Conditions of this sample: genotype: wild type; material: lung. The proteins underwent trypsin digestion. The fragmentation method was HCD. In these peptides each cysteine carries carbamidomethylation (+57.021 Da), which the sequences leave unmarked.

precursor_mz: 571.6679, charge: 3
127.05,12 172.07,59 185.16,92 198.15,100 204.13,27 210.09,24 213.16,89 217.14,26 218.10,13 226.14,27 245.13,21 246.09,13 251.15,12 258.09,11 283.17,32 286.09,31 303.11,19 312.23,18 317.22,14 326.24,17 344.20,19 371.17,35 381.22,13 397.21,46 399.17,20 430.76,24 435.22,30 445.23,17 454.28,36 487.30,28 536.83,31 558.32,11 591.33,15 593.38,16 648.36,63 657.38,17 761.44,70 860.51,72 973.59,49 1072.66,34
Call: LLGN(-17.03)M(+15.99)IVIVLGHHLGK [70%]
Measured neutral mass: 1711.982 Da
Fragment annotation: 204.13 y2, 317.22 y3, 454.28 y4, 591.33 y5, 648.36 y6, 761.44 y7, 381.22 y7++, 860.51 y8, 430.76 y8++, 973.59 y9, 487.30 y9++, 1072.66 y10, 536.83 y10++, 593.38 y11++, 312.23 internal VIV, 326.24 internal IVI, 445.23 internal LGHH